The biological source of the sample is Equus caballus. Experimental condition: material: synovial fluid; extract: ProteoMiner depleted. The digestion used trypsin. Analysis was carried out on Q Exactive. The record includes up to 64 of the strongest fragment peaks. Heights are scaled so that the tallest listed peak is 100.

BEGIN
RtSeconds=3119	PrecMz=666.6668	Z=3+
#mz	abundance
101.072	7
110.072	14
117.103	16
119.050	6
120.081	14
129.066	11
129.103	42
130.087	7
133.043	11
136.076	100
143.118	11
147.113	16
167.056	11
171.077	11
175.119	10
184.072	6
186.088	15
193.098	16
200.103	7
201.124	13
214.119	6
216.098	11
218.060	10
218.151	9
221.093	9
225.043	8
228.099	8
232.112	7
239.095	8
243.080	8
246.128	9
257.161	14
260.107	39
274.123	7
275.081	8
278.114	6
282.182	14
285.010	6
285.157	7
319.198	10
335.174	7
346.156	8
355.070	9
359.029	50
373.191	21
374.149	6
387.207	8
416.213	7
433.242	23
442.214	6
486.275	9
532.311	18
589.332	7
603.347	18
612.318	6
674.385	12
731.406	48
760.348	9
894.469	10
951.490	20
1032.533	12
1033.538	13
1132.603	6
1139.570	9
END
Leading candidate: VC(+57.02)LLGC(+57.02)GVSTGYGAAVNTAK (99%)
PTMs: carbamidomethylation on C2 and carbamidomethylation on C6
Formula: C84H140N24O28S2
Monoisotopic mass: 1996.9710 Da
Matched intensity: 66%
Bonds covered: 15 of 19
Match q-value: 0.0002
Residues whose order the peaks leave open: V1-C2, G5-G7, S9-T10
Identified fragments: imm Y = 136.076; y8 = 731.406; y1-H2O = 129.103; b2 = 260.107; y4 = 433.242; b3 = 373.191; y10 = 951.490; y6 = 603.347; y5 = 532.311; y1 = 147.113; internal GY-CO = 193.098; y2-NH3 = 201.124; y7 = 674.385; internal NT = 216.098; imm C(cam) = 133.043; internal GA = 129.066; y3 = 319.198; internal GC(+57.02) = 218.060; y9 = 894.469; b7 = 760.348; internal GY = 221.093; y2 = 218.151; y12 = 1139.570; b4 = 486.275; internal C(+57.02)L-CO = 246.128; internal GC(+57.02)G = 275.081; internal C(+57.02)LL = 387.207; a2 = 232.112; internal C(+57.02)L = 274.123; y1-NH3 = 130.087; internal GAA = 200.103; internal GA-CO = 101.072; internal AVN = 285.157; y4-NH3 = 416.213; internal GC(+57.02)GV = 374.149; internal GYG = 278.114; internal VN = 214.119